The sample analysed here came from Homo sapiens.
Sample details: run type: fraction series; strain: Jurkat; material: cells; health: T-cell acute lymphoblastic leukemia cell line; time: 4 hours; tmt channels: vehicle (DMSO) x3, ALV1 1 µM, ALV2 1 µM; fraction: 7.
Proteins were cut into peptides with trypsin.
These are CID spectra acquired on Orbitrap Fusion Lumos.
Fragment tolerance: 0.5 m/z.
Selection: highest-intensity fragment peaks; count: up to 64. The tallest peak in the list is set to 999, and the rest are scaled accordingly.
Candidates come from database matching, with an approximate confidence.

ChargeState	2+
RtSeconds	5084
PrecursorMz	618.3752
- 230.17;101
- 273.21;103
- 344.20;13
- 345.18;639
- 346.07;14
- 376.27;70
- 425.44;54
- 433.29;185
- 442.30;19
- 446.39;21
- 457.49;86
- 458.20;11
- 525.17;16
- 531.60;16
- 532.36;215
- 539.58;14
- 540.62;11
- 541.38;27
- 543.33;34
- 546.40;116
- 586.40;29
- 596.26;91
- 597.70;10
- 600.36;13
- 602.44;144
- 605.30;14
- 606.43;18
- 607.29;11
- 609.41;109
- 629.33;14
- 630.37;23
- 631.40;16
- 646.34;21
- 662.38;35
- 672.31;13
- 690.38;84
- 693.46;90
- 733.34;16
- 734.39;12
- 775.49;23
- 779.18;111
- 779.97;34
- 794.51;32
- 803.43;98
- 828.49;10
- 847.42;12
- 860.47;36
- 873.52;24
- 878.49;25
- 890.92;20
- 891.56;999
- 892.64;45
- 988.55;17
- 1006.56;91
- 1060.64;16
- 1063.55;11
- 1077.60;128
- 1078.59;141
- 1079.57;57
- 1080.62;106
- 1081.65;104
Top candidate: (+229.16)-DPTFLGK(+229.16)
Conf.: very strong
Lower-ranked matches: -
Calculated mass: 1234.7327 Da; Mass error: +2.5 ppm; Bond coverage: 6 of 6; From protein: Protein TASOR 2 (TASOR2, Q5VWN6); Organism: Homo sapiens
Fragment assignments: y1 (376.27), y2 (433.29), y3 (546.40), y4 (693.46), y5 (794.51), y6 (891.56), y6++ (446.39), b1 (345.18), b3 (543.33), b4 (690.38), b5 (803.43), b6 (860.47), y6-H2O (873.52), a4 (662.38), a5 (775.49), p-H2O++ (609.41), y6 iso1 (892.64)